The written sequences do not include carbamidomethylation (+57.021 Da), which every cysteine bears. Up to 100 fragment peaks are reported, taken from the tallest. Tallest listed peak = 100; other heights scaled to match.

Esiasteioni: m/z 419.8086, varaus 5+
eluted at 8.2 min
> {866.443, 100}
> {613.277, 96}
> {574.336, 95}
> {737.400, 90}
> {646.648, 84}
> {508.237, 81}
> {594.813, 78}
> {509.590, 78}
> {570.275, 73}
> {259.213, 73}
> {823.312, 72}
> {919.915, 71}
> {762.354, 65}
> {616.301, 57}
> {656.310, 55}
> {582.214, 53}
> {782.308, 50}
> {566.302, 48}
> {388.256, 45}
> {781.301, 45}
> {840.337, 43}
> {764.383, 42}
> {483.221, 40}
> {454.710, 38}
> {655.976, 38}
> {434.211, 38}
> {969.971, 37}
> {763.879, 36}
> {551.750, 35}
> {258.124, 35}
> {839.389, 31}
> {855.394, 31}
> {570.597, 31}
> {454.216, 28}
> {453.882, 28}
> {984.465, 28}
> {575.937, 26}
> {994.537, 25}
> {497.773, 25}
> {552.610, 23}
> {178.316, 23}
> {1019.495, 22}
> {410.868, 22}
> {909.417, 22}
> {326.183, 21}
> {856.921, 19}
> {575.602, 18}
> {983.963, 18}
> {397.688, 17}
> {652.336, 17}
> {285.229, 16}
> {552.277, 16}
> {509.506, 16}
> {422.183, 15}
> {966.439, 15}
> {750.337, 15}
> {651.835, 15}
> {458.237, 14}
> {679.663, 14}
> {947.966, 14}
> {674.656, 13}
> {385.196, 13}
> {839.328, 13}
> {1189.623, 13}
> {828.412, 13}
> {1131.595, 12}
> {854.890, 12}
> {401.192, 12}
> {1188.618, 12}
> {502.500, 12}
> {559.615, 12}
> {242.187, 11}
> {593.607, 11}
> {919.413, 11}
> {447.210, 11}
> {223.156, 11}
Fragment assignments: 242.187 b2, 259.213 c2, 385.196 z3, 388.256 c3, 397.688 z7^2, 410.868 z11^3, 453.882 z12^3, 454.216 z12^3 M+1, 454.710 z8^2, 458.237 y4, 483.221 z9^2, 497.773 c7^2, 508.237 z13^3, 509.590 c12^3, 551.750 z10^2, 552.277 c13^3, 552.610 c13^3 M+1, 566.302 c8^2, 570.275 z5, 574.336 c4, 575.602 y14^3, 575.937 y14^3 M+1, 594.813 c9^2, 613.277 z15^3, 646.648 c16^3, 651.835 c10^2, 652.336 c10^2 M+1, 655.976 z16^3, 656.310 z16^3 M+1, 737.400 c5, 763.879 c12^2, 764.383 c12^2 M+1, 839.389 b14-NH3^2, 854.890 z14^2, 866.443 c6, 909.417 z8+H, 919.413 z15^2, 966.439 z9+H, 994.537 c7, 1131.595 c8, 1188.618 c9, 1189.623 c9 M+1
Best match: IKEWYEKHGNSHQGEPR
Confidence: near certain, 99%
Modifications: none | Elemental formula: C92H135N29O28 | Mass error: +1.7 ppm | Explained intensity: 63% | Bonds covered: 14 of 16 | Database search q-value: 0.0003 | Neutral mass: 2094.007 Da

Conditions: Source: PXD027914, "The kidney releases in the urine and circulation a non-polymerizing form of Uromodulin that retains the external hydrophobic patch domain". Sampled organism(s): Homo sapiens. The sample: method: Orbitrap Fusion Lumos, trypsin digest, EThcD. Peptides were generated by digestion with trypsin. The spectra were recorded with EThcD fragmentation.